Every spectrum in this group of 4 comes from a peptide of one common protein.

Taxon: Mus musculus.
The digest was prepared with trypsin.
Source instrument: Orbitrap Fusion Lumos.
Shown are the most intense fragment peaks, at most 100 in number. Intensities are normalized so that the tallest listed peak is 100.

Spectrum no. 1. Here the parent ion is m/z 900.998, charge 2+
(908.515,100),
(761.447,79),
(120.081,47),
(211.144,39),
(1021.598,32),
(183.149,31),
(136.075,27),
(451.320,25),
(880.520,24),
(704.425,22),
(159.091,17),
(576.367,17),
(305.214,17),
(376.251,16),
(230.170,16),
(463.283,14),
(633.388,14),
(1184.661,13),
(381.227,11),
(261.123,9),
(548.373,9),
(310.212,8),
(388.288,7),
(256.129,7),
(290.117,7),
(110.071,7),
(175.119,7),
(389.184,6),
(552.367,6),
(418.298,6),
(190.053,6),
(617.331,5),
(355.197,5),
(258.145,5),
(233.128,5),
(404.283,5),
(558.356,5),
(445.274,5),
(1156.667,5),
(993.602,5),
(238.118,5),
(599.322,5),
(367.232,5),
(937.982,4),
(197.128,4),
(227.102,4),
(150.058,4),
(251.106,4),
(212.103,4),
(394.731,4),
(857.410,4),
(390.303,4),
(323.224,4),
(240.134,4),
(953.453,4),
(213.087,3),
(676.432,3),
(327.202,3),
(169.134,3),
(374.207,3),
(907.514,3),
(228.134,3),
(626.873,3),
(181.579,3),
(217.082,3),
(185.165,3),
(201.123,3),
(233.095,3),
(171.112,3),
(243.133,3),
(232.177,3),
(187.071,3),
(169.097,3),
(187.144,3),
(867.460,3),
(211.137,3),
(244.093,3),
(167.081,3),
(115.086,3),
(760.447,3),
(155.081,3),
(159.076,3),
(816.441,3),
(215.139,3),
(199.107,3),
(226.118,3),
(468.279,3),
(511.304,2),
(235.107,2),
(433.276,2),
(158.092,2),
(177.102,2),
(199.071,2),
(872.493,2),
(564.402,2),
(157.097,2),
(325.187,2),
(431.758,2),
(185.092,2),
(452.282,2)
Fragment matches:
ion	m/z
y1	150.058
y2	251.106
y6	617.331
b1	376.251
b2	463.283
b3	576.367
b4	633.388
b5	704.425
b6	761.447
b7	908.515
b8	1021.598
b9	1184.661
y2-H2O	233.095
y3-H2O	290.117
y4-H2O	389.184
y6-H2O	599.322
b2-H2O	445.274
b3-H2O	558.356
a3	548.373
a5	676.432
a7	880.520
a8	993.602
a9	1156.667
internal VG	157.097
internal GT	159.076
internal IG	171.112
internal PL-CO	183.149
internal SI	201.123
internal PL	211.144
internal YP-CO	233.128
internal SIG-H2O	240.134
internal SIG	258.145
internal YP	261.123
internal PLV	310.212
internal PLVG	367.232
internal IYP	374.207
internal PLVGT	468.279
imm F	120.081
imm Y	136.075
intact tag	305.214
Sequences that fit:
  [+304.2071]-ASIGAGFIYPLVGTM - 0.99

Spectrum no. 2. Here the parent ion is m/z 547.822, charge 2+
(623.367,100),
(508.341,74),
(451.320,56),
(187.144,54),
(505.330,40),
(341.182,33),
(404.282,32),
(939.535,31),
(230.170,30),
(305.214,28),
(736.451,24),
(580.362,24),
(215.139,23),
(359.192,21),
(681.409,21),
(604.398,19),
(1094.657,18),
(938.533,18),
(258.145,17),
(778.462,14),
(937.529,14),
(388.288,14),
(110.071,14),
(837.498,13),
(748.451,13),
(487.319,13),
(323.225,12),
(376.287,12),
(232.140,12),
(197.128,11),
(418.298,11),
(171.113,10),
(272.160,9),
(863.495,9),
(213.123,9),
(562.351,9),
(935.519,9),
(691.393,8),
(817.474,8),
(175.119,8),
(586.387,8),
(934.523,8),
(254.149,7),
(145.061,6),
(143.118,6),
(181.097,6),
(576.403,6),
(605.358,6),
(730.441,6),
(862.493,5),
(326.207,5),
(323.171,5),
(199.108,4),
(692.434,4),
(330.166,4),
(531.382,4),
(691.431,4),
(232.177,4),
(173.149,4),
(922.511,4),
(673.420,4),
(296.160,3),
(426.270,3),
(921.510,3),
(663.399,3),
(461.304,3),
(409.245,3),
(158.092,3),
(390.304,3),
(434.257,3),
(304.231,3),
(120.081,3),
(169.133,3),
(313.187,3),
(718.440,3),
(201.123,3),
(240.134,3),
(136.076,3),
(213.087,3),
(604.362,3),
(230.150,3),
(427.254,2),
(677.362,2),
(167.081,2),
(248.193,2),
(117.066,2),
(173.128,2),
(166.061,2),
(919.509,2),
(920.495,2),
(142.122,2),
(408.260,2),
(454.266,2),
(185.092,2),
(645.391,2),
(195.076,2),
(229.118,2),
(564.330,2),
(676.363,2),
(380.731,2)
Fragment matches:
ion	m/z
y1	451.320
y2	508.341
y3	623.367
y4	736.451
y5	837.498
b2	145.061
b3	258.145
b4	359.192
y3-H2O	605.358
y4-H2O	718.440
b3-H2O	240.134
b4-H2O	341.182
b5-H2O	454.266
a2	117.066
a3	230.150
internal GIT-H2O	254.149
internal GIT	272.160
internal TLD	330.166
intact tag	305.214
Sequences that fit:
  SGITLDGK[+304.2071] - 0.99

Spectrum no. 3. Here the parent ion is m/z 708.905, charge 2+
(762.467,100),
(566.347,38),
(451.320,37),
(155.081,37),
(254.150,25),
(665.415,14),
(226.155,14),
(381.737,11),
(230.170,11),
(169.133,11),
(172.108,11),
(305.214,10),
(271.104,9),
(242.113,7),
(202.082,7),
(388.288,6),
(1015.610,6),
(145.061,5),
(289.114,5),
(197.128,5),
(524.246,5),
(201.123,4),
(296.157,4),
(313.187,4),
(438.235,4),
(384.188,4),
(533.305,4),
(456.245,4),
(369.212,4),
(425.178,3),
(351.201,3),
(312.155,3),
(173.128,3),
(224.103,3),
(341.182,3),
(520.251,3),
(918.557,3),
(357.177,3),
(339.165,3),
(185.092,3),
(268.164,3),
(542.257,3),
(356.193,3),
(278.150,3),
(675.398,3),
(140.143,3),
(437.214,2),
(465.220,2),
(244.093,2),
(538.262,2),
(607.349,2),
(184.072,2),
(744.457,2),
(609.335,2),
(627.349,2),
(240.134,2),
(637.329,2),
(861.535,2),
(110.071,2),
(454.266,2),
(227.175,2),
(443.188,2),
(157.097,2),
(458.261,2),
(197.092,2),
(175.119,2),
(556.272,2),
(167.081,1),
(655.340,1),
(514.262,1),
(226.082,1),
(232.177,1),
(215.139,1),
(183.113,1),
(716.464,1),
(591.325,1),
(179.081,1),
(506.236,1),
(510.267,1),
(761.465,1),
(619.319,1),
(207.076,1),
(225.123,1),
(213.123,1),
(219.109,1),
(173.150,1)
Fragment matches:
ion	m/z
y1	451.320
y2	566.347
y3	665.415
y4	762.467
y5	861.535
y6	918.557
y7	1015.610
b2	201.123
b7	556.272
b8	655.340
y4-H2O	744.457
b2-H2O	183.113
b3-H2O	240.134
b5-H2O	384.188
b7-H2O	538.262
b8-H2O	637.329
a2	173.128
a8	627.349
internal SG	145.061
internal PG	155.081
internal GV	157.097
internal SP-H2O	167.081
internal VP-CO	169.133
internal SGG-H2O	184.072
internal SP	185.092
internal VP	197.128
internal SGG	202.082
internal GSP-H2O	224.103
internal GSP	242.113
internal PGV	254.150
internal SGGS	289.114
internal PVD	312.155
internal SPGV	341.182
internal PGVP	351.201
intact tag	305.214
Sequences that fit:
  LSGGSPGVPVDK[+304.2071] - 0.99

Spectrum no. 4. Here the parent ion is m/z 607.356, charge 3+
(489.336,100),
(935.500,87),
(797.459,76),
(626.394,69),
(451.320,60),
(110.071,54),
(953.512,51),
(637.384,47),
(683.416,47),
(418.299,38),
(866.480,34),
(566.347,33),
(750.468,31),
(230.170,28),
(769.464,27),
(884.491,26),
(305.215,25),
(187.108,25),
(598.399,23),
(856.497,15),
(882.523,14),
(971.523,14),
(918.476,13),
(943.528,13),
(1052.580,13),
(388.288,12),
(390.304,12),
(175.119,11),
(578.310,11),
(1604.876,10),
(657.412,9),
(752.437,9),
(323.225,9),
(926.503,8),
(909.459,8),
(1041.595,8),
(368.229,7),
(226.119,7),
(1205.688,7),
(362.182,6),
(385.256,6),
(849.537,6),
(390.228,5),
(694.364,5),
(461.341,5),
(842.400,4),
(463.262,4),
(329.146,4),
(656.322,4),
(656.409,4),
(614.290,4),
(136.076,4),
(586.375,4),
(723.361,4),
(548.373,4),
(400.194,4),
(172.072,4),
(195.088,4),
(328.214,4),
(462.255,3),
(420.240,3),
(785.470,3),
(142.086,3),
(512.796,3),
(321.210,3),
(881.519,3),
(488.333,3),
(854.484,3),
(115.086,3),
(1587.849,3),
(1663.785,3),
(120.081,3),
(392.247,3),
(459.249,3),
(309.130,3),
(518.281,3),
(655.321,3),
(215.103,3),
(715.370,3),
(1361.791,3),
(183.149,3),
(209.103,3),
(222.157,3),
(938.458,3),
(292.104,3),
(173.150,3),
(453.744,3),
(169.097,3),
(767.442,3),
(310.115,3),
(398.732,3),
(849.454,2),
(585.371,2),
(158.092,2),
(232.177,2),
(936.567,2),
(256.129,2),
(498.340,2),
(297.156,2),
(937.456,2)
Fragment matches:
ion	m/z
y1	451.320
y2	566.347
y3	637.384
y4	750.468
y5	849.537
y6	936.567
b1	418.299
b2	489.336
b3	626.394
b4	683.416
b5	797.459
b6	884.491
b7	971.523
b5-H2O 2+	390.228
b6-H2O	866.480
b7-H2O	953.512
b8-H2O	1052.580
a1	390.304
a2	461.341
a3	598.399
a5	769.464
a6	856.497
a7	943.528
internal SV-H2O	169.097
internal GN	172.072
internal SV	187.108
internal HG	195.088
internal AH	209.103
internal HGN	309.130
imm H	110.071
intact tag	305.215
Sequences that fit:
  [+304.2071]-IAHGNSSVLADK[+304.2071] - 0.99

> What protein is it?
Monofunctional C1-tetrahydrofolate synthase, mitochondrial (Mthfd1l, Q3V3R1).

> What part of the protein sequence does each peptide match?
SGITLDGK (213-220), LSGGSPGVPVDK (299-310), IAHGNSSVLADK (684-695), ASIGAGFIYPLVGTM (935-949).

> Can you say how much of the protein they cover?
Covered: 47 of 977 residues = 5%.